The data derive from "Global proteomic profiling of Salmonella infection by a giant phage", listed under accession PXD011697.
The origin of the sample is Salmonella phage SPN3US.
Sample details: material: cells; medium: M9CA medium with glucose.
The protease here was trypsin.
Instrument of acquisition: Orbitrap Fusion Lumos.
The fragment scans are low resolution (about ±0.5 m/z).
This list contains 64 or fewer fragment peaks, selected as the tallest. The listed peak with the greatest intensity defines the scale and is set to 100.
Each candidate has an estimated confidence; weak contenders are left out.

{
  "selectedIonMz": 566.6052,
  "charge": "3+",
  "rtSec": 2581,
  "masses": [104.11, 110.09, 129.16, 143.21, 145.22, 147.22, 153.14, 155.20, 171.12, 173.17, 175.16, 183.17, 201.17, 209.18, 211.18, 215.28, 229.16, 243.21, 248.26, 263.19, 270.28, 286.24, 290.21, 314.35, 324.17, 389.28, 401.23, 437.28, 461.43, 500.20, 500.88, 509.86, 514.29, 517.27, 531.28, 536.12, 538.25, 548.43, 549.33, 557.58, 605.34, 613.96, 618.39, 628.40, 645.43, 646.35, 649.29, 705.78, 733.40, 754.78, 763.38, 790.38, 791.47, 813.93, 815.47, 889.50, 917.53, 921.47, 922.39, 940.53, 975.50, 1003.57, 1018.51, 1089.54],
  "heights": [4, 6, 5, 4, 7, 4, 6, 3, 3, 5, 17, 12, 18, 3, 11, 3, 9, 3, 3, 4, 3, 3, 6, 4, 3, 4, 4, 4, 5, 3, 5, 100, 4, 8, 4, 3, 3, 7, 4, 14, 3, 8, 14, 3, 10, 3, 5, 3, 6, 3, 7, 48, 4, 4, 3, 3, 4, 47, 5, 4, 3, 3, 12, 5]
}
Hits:
  ATDIAHNC[Carbamidomethyl]GLQQVDR: 99%
Formula: C68H112N24O25S; Precursor error: -0.8 ppm; Matched intensity: 24%; Backbone bonds with an ion: 13 of 14; Residues whose order the peaks leave open: D3-I4
Annotation:
b4²⁺	201.17
y1	175.16
y5	645.43
y10²⁺	613.96
y4	517.27
y13²⁺	763.38
a2	145.22
imm(H)	110.09
y2	290.21
y9	1089.54
y11²⁺	649.29
b2	173.17
y3	389.28
b4	401.23
b9	940.53
y14²⁺	813.93
y7	815.47
y8	975.50
b2-H2O	155.20